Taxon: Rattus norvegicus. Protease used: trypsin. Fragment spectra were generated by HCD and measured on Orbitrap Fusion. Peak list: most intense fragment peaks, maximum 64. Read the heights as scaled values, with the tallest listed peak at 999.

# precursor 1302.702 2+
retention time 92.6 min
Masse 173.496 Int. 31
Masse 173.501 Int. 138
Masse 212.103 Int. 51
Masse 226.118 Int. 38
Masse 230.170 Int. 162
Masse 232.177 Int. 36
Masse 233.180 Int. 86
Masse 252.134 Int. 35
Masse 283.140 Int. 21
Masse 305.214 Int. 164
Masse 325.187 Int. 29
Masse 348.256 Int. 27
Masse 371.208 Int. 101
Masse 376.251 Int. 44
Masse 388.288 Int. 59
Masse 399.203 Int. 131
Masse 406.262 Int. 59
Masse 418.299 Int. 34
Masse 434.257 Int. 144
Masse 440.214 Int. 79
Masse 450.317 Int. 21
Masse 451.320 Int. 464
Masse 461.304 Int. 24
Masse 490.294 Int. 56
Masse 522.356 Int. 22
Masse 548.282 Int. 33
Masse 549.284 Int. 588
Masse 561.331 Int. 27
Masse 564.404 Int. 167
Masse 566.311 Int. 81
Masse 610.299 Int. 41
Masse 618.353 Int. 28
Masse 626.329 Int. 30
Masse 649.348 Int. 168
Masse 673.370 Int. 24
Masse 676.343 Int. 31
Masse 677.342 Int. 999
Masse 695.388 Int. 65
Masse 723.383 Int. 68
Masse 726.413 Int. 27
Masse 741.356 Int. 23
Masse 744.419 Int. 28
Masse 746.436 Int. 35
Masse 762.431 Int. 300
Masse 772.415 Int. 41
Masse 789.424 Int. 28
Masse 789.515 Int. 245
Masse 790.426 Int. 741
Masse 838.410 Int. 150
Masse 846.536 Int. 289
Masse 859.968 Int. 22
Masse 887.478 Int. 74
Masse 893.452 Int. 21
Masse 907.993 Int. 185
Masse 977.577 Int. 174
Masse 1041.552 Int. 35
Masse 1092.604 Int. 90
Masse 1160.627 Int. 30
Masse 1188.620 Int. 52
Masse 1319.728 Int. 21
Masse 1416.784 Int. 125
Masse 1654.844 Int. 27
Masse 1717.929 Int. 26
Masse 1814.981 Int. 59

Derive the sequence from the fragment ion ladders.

Precursor: m/z 1302.702; charge: 2+; neutral mass: 2603.389 Da.

y series read C-terminus first; origin at water plus a proton (19.018):
y1 451.320: +432.302 = K(+304.21)
y2 564.404: +113.084 = L/I
y4 789.515: +225.111 = a gap that may be P + Q (this step gives no order)
y5 846.536: +57.021 = G
y6 977.577: +131.041 = M
y7 1092.604: +115.027 = D
y9 1319.728: +227.124 = a gap that may be A + R, or L/I + N, or Q + V (this step gives no order)
y10 1416.784: +97.056 = P
y? 1717.929: +301.145 = an unresolved gap
y? 1814.981: +97.052 = P
MH+ exceeds the last y ion by 789.42, corresponding to an unresolved gap

Start at 1.007 (a proton) and follow the b series from the N-terminus:
b1 434.257: +433.250 = E with the terminal +304.21
b2 549.284: +115.027 = D
b3 677.342: +128.058 = Q
b4 790.426: +113.084 = L/I
b5 887.478: +97.052 = P
b7 1041.552: +154.074 = a gap that may be G + P (this step gives no order)
b8 1188.620: +147.068 = F

The steps fix (tmtpro)-EDQLP[154.074 Da]FP[227.124 Da]DMG[225.111 Da]LK(tmtpro), where a mass stands for residues that they leave open. L = Leu or Ile.

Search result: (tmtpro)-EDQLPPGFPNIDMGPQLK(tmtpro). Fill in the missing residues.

PG weighs 154.074, for the gap of 154.074.
NI weighs 227.127, for the gap of 227.124.
PQ weighs 225.111, for the gap of 225.111.
Peptide mass: 2603.391 Da (calculated).

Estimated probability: 0.99
Fragment ions: 451.320 y1; 564.404 y2; 789.515 y4; 846.536 y5; 977.577 y6; 1092.604 y7; 1319.728 y9; 1416.784 y10; 1717.929 y13; 1814.981 y14; 907.993 y14++; 434.257 b1; 549.284 b2; 677.342 b3; 790.426 b4; 887.478 b5; 1041.552 b7; 1188.620 b8; 772.415 b4-H2O; 406.262 a1; 649.348 a3; 762.431 a4; 1160.627 a8; 212.103 internal PN; 226.118 internal PQ; 252.134 internal PPG; 283.140 internal GPQ; 325.187 internal PNI; 399.203 internal PPGF; 440.214 internal PNID; 610.299 internal PPGFPN; 626.329 internal PGFPNI; 305.214 intact tag